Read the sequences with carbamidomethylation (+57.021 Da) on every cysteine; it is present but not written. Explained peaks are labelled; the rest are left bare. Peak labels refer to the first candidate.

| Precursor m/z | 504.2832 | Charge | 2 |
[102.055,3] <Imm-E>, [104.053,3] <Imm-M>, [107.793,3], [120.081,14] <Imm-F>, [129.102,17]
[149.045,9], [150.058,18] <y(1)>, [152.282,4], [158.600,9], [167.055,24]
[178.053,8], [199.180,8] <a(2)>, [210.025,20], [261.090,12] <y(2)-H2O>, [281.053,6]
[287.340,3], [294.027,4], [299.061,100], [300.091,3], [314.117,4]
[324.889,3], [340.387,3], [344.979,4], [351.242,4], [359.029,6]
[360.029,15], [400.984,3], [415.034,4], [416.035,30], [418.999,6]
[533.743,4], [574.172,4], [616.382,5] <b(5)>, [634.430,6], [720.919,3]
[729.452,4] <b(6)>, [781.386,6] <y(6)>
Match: LLKNFLEM, 98%
Theoretical neutral mass: 1006.5521 Da
Bond coverage: 4 of 7
Precursor neutral mass: 1006.552 Da

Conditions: organism=Escherichia coli. Sample details: strain: chi1488 (minicell-producing); material: minicells (cell poles); extract: anti-GFP pull-down of MS2-GFP-bound RNA, on-bead tryptic digest. The enzyme used for digestion was trypsin. MS used: Q Exactive Plus. The software merged each recognised isotope cluster into one peak at charge 1.